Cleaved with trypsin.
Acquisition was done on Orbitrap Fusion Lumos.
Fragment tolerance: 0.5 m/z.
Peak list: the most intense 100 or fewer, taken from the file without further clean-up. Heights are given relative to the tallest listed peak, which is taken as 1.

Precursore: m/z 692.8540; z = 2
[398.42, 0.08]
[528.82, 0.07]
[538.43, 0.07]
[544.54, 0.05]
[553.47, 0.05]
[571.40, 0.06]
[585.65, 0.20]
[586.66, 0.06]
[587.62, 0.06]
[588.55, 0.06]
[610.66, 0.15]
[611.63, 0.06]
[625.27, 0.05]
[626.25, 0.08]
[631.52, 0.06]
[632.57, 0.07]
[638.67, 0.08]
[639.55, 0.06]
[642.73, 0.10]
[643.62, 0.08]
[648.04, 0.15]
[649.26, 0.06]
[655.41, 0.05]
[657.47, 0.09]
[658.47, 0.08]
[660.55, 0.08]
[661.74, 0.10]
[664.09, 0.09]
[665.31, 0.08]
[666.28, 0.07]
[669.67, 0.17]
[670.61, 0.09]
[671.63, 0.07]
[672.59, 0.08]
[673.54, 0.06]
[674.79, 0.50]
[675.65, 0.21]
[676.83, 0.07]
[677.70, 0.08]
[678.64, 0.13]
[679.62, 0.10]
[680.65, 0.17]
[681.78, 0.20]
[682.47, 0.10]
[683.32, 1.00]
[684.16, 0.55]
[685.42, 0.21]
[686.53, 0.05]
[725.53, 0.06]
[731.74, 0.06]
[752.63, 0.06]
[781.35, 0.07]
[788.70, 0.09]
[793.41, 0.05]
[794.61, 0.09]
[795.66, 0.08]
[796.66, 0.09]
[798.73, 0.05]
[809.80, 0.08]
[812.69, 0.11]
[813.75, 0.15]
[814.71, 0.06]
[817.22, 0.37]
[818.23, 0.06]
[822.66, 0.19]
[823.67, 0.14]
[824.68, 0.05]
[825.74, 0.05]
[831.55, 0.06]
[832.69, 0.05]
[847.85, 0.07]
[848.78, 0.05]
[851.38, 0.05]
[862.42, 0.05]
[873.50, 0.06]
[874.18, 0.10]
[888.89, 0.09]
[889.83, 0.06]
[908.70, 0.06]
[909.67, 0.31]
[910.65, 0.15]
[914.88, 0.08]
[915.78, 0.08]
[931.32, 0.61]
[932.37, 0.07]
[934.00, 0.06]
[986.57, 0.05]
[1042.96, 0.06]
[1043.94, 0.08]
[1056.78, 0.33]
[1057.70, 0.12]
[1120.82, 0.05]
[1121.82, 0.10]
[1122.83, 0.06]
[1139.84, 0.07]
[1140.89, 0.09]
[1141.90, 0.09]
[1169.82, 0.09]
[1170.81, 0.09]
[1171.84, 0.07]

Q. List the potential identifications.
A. TNIFSHFYLSR - very high, 99%

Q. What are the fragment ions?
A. 538.43: y4, 585.65: y9++, 642.73: y10++, 682.47: b6-H2O, 685.42: y5, 686.53: y5 isotope, 822.66: y6, 909.67: y7, 910.65: y7 isotope, 1056.78: y8, 1057.70: y8 isotope, 1169.82: y9

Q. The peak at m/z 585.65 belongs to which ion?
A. What appears at m/z 585.65 is y9++, namely the last 9 residues (IFSHFYLSR), charge 2+.

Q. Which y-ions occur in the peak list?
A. y4, y5, y6, y7, y8, y9 and y10.

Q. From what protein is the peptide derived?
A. Uncharacterized protein (SELMODRAFT_230991, D8R7X1), residues 141 to 151 (not unique: other genes encoding it, 1).